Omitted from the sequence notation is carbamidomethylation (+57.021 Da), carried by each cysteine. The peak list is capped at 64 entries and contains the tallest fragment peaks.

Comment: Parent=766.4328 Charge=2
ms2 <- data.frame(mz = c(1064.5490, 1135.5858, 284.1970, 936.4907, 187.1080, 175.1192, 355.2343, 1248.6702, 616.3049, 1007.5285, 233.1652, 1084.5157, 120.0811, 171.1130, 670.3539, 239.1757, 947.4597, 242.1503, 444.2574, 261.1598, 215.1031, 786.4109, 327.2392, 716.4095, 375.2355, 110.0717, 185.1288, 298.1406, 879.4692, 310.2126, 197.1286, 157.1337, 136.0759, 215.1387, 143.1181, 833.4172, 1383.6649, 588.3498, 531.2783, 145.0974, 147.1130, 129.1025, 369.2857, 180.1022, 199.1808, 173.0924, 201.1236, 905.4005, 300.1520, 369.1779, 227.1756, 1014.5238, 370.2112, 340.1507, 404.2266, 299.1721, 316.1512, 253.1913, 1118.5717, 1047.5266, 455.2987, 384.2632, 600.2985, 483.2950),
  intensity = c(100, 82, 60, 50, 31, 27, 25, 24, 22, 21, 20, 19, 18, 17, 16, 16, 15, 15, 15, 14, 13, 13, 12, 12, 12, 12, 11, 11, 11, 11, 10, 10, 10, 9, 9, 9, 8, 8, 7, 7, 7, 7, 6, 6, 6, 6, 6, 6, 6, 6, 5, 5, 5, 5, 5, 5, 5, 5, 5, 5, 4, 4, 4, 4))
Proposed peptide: IGILAGAGYQNVTVR
ID confidence: confident
Alternative assignments: nothing close
Mods: none; Elemental formula: C68H114N20O20; Calculated monoisotopic mass: 1530.8518 Da; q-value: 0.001; Order not fixed by the main ion series: I1-G2, N11-V12, T13-V14
Labelled peaks:
- 175.1192: y1
- 375.2355: y3
- 588.3498: y5
- 716.4095: y6
- 879.4692: y7
- 936.4907: y8
- 1007.5285: y9
- 1064.5490: y10
- 1135.5858: y11
- 1248.6702: y12
- 171.1130: b2
- 284.1970: b3
- 1047.5266: y10-NH3
- 143.1181: a2
- 157.1337: int LA-CO
- 185.1288: int LA
- 199.1808: int IL-CO
- 201.1236: int VT
- 227.1756: int IL
- 242.1503: int LAG
- 355.2343: int GILA
- 136.0759: imm(Y)

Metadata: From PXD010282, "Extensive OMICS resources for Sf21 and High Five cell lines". The study covers Spodoptera frugiperda and Trichoplusia ni. The peptides come from proteins digested with trypsin. Note that fragments of known charge are reported as if singly charged.